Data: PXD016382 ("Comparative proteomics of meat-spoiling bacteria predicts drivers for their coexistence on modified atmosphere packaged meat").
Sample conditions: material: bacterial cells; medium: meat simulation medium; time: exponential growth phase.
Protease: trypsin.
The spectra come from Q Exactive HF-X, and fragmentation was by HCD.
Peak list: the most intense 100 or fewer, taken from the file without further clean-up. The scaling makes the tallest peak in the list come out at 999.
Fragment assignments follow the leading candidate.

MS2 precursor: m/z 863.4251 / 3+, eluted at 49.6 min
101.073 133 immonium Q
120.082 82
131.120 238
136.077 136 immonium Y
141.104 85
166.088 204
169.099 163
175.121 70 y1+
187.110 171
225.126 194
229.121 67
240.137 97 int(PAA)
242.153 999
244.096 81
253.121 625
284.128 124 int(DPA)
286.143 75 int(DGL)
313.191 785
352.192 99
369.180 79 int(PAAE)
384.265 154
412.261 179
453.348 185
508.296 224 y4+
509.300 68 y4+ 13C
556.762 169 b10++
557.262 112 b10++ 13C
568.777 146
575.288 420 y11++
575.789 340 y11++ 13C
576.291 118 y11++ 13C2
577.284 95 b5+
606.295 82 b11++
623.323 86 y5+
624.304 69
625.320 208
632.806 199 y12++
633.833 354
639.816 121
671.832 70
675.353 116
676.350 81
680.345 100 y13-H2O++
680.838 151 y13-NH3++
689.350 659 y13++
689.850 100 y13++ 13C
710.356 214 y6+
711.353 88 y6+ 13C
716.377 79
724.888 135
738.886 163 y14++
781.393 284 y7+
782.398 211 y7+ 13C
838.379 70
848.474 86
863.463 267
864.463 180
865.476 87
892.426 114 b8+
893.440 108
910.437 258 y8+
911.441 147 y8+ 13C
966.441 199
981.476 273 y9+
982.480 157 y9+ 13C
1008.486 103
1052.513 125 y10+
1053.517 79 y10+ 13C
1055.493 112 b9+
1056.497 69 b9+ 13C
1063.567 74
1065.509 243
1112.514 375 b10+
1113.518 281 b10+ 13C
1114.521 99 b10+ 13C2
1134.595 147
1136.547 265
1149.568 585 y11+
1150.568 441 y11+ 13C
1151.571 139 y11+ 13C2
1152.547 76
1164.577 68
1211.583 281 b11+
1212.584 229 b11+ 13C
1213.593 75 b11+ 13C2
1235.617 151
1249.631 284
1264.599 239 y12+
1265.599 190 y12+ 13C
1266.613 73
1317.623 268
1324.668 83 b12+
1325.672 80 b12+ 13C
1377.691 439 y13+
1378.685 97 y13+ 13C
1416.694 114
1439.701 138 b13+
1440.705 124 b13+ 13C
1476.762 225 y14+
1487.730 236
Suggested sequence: VPHDQVSEYGVIDPAAEASDGLYR
Assignment confidence: almost certain
Modifications: none
Monoisotopic mass: 2587.2191 Da
Precursor neutral mass: 2587.253 Da
Order not fixed by the main ion series: V1-Q5, V6-E8, G21-Y23